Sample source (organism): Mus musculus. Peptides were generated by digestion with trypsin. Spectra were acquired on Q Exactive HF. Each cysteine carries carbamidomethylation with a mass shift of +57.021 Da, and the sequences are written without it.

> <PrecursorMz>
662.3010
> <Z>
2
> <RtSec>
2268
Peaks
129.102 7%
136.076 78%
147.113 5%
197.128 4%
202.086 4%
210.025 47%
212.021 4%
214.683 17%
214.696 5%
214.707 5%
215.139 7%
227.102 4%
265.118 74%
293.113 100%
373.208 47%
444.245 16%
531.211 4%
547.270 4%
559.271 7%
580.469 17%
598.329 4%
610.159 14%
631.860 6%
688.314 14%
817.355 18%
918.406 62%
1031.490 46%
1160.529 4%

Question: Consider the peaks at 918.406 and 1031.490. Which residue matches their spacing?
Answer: The peaks are 113.084 apart, matching leucine or isoleucine (L/I) with residue mass 113.084.

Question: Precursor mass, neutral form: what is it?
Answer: The m/z less the proton mass (1.00728), all multiplied by 2, is 1322.587 Da.

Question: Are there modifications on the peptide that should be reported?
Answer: No.

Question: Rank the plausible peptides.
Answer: YEITEEDAPEK
How sure: 99%

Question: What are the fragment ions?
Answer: {"129.102": "y1-H2O", "136.076": "immonium Y", "147.113": "y1", "197.128": "int. IT-H2O", "215.139": "int. IT", "227.102": "int. PE", "265.118": "a2", "293.113": "b2", "373.208": "y3", "444.245": "y4", "559.271": "y5", "688.314": "y6", "817.355": "y7", "918.406": "y8", "1031.490": "y9", "1160.529": "y10"}